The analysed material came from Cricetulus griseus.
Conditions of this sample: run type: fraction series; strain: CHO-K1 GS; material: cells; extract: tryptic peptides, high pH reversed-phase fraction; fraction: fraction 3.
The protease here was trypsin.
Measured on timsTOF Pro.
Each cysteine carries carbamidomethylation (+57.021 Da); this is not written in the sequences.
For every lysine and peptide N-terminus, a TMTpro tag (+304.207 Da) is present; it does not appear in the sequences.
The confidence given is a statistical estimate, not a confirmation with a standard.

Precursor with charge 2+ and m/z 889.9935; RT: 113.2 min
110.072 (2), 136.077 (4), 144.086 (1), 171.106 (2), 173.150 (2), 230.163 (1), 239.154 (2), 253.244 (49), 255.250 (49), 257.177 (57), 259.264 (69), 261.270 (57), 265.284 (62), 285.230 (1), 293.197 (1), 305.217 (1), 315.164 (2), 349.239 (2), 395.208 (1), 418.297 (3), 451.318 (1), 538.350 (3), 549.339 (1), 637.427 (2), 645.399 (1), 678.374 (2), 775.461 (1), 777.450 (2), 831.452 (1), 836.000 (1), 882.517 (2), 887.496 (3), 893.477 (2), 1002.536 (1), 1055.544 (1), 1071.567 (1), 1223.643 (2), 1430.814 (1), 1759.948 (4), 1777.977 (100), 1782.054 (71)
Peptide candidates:
* IMEVDYSVSK (0.90)
Chemical formula: C67[13C]14H133N13[15N]4O24S; Calculated monoisotopic mass: 1777.9781 Da; Error: -3.2 ppm; Backbone bonds with an ion: 8 of 9; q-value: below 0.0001; Organism: Cricetulus griseus; Precursor neutral mass: 1777.972 Da; Order not fixed by the main ion series: D5-Y6
Ions assigned: 451.318 = y1, 538.350 = y2, 637.427 = y3, 1002.536 = y6, 418.297 = b1, 549.339 = b2, 678.374 = b3, 777.450 = b4, 1055.544 = b6, 1223.643 = b8-H2O, 136.077 = immonium Y